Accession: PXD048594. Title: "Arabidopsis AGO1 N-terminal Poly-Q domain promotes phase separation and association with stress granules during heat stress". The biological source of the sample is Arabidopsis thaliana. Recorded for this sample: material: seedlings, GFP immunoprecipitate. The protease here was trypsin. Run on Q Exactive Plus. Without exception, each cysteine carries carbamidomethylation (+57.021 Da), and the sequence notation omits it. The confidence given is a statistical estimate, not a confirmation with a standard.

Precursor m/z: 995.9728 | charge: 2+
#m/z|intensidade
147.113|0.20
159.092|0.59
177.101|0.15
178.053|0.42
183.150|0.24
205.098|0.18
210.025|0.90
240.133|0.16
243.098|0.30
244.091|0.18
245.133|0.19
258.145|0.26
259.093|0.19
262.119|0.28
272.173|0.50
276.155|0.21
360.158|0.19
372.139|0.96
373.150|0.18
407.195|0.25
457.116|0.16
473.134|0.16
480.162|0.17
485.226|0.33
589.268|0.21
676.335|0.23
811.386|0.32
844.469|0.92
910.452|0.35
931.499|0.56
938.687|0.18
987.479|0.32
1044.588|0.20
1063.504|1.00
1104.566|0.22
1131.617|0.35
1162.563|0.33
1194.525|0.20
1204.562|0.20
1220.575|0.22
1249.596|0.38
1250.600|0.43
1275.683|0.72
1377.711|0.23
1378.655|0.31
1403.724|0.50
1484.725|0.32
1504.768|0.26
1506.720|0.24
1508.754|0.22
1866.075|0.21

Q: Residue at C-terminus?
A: K = lysine.

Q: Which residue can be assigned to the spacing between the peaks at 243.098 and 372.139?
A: Delta = 129.041; match: glutamate (E) (residue mass 129.043).

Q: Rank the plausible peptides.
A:
* [Acetyl]-AEEIEKSVPTEESLMEK (fairly confident, 90%)

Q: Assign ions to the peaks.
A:
y1 147.113
b2 243.098
y2-H2O 258.145
y2 276.155
b3 372.139
y3 407.195
b4 485.226
b7-H2O 811.386
b8-H2O 910.452
y9 1063.504
y10 1162.563
y11 1249.596
y11 iso1 1250.600
y13 1506.720